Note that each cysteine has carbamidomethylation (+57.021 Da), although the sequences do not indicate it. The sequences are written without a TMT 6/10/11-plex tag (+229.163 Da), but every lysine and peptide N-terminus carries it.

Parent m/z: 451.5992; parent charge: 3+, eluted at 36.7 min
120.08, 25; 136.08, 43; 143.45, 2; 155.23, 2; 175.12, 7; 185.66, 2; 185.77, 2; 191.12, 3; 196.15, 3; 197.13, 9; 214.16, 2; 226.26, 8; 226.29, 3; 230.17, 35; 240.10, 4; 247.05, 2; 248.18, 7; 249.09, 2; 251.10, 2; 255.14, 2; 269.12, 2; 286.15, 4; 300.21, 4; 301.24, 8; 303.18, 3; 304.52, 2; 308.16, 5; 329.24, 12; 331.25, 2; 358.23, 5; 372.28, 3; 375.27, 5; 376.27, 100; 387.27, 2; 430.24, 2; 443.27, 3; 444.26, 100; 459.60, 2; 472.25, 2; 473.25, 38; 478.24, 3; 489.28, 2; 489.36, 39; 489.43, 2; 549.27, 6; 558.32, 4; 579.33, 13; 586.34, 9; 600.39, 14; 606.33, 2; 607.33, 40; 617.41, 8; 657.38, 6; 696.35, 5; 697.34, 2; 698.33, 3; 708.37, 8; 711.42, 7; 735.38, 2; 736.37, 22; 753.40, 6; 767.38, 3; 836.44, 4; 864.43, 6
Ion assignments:
ion	m/z
immonium Y	136.08
whole tag	230.17
a1	301.24
b1	329.24
y1	376.27
b2	444.26
y2	489.36
a3	579.33
y3-NH3	600.39
b3	607.33
y3	617.41
a4	708.37
b4	736.37
a5	836.44
b5	864.43
Candidates, best first:
* VDYEQIK (0.98)
PTMs: only the fixed ones | Monoisotopic mass: 1351.7753 Da | Error: +0.3 ppm | Matched intensity: 66% | Backbone bonds with an ion: 6 of 6 | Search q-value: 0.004 | Protein match: MAP kinase-activated protein kinase 2 (MAPKAPK2, P49137) | Location: 365-371 | Species: Homo sapiens | Stretches of unproven order: none

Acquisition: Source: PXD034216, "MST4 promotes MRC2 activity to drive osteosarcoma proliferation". organism=Homo sapiens. Conditions of this sample: strain: SaOS-2; material: osteosarcoma cells; tmt mix: MST4 overexpression and empty vector control, three replicates each. The digestion used trypsin. Spectra were acquired by HCD fragmentation; the instrument was Orbitrap Fusion.